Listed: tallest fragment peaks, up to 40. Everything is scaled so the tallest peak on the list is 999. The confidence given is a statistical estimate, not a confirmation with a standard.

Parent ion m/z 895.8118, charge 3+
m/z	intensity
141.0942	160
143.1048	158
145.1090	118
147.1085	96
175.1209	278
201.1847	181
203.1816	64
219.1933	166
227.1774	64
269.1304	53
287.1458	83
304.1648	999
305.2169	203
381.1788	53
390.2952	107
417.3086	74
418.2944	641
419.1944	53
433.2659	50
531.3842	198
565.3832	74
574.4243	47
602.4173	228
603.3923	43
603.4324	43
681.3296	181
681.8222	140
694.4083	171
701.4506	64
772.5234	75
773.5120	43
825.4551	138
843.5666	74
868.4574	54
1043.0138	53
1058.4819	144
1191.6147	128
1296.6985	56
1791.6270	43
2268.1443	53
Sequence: (itraq8)-LLAVAATAPPDAPNREEVFDER [good, 90%]
Precursor error: +2.2 ppm | Bond coverage: 9 of 21 | Measured neutral mass: 2684.414 Da | Residues the ladder does not order: V4-A5, T7-D11, A12-F19
What each peak is:
175.12,y1
304.16,y2
305.22,whole tag
381.18,internal APPD
390.30,a1
418.29,b1
419.19,y3
531.38,b2
574.42,a3
602.42,b3
681.33,y11++
772.52,b5
843.57,b6
1191.61,b20++
2268.14,y21

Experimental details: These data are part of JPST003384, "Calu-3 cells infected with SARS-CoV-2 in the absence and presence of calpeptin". Organism of origin: Homo sapiens. The sample: strain: Calu-3; material: cells. Digestion: trypsin. Mass spectrometer: TripleTOF 5600.